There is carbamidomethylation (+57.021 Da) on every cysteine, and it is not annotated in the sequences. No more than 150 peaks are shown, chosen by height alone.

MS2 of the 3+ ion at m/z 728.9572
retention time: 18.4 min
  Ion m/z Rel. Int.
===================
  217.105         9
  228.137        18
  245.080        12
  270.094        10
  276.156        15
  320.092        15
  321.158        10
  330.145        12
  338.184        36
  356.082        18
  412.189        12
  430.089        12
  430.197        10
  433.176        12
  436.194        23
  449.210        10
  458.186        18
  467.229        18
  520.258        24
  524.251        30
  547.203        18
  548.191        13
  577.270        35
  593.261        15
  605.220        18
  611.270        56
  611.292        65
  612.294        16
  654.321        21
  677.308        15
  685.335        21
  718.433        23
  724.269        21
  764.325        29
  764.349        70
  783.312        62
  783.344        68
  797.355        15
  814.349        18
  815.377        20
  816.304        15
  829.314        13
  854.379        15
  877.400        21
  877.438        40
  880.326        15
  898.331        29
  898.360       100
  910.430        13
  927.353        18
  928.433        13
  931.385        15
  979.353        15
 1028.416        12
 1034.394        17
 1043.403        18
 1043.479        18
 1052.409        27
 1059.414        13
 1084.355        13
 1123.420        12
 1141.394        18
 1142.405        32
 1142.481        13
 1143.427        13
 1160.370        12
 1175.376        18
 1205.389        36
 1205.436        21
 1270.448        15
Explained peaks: y2 +YR 338.184 | y3 +E 467.229 | y4 +G 524.251 | y5 +S 611.270 | y7 +GD 783.312 | y8 +D 898.360 | y10 +DE 1142.405 | y17²⁺ 979.353 | y18²⁺ +Q 1043.403 | b2 +VQ 228.137 | b6 685.335 | b8 +EN 928.433 | y2-NH3 321.158 | y3-H2O 449.210 | y5-H2O 593.261 | y18-H2O²⁺ 1034.394 | b7-NH3 797.355
Proposed peptide: VQGREDENDDEDGDSGEYR
Probability: 99%
Runners-up: nothing close
Theoretical neutral mass: 2183.8475 Da; Precursor mass error: +1.0 ppm; Cleavages seen: 11 of 18; Neutral mass: 2183.850 Da; Stretches of unproven order: G3-D6, E7-N8, D10-E11, G13-D14, Y18-R19

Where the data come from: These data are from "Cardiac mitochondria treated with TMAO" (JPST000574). The sample comes from Mus musculus. The protein sample was treated with trypsin for digestion. Instrument for these spectra: TripleTOF 5600.